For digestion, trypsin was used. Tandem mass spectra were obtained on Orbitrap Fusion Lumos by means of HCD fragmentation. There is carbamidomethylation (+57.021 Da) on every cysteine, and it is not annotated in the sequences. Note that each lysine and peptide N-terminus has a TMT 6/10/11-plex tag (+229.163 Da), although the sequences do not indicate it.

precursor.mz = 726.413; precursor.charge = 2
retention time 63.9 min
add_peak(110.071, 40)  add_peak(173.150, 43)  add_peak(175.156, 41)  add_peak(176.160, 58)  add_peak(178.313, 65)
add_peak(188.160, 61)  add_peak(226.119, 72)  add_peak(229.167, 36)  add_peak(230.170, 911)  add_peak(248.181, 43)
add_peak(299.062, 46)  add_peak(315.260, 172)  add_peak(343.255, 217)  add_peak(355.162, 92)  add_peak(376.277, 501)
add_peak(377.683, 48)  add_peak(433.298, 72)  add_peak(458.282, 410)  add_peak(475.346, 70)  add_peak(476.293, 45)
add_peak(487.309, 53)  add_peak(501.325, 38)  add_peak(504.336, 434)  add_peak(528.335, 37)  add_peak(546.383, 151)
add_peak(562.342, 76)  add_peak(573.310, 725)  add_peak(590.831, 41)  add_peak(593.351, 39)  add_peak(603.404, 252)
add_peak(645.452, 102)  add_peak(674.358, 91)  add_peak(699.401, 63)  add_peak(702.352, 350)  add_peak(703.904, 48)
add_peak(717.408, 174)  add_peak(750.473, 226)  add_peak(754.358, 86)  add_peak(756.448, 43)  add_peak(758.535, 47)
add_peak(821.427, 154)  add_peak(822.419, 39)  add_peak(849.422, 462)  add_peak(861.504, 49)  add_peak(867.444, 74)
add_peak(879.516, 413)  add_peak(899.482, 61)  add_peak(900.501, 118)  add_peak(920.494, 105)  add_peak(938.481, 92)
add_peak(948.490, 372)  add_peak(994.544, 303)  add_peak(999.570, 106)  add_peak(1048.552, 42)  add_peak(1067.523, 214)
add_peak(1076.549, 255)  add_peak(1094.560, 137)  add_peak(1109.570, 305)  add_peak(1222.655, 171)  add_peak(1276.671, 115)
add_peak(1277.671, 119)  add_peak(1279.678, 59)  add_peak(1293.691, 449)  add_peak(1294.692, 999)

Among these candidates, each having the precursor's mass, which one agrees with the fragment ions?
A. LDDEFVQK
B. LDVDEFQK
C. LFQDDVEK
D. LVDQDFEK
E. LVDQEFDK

The answer is A. b and y ions matched to peaks: 14 for A, 8 for B, 4 for C, 4 for D and 4 for E.

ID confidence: 0.99
What each peak is: 230.170 = whole tag | 315.260 = a1 | 343.255 = b1 | 376.277 = y1 | 458.282 = b2 | 487.309 = y2-NH3 | 504.336 = y2 | 573.310 = b3 | 603.404 = y3 | 674.358 = a4 | 702.352 = b4 | 717.408 = precursor-H2O^2+ | 750.473 = y4 | 821.427 = a5 | 849.422 = b5 | 861.504 = y5-H2O | 879.516 = y5 | 920.494 = a6 | 948.490 = b6 | 994.544 = y6 | 1048.552 = a7 | 1076.549 = b7 | 1109.570 = y7
Probable co-eluting peptide: QVALDSGVPAIAEHEGK [z=3] - 433.298 = y2 | 528.335 = b3 | 562.342 = y3 | 699.401 = y4 | 756.448 = b5 | 899.482 = y6 | 900.501 = b7 | 999.570 = b8